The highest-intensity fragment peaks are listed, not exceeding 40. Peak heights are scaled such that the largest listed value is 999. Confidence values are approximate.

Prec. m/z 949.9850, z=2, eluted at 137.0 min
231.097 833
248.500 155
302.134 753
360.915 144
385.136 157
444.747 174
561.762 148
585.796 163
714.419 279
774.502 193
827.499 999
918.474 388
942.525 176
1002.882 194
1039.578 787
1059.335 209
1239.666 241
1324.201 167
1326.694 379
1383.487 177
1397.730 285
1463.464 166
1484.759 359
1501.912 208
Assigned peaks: b_2 (231.097), b_3 (302.134), y_6 (714.419), y_7 (827.499), y_8 (942.525), y_9 (1039.578), y_11 (1239.666), y_12 (1326.694), y_13 (1397.730), y_14 (1484.759)
Best hit: TEALSASAEPDLPTLLDR (firm, 99%)
PTMs: none
Formula: C81H135N21O31
Share of listed intensity explained: 66%
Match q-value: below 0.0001
Protein match: Phosphate-binding protein, putative (CT1106, Q8KDE6)
Taxon: Chlorobaculum tepidum
Neutral mass: 1897.955 Da
Residues whose order the peaks leave open: T1-E2, A8-E9, P13-R18

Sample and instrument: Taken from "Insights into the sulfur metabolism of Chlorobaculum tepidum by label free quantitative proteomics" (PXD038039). The sample derives from Chlorobaculum tepidum TLS. The sample: material: whole cell lysate; time: 40 hours post incubation. The protease here was trypsin. MS/MS fragmentation: HCD.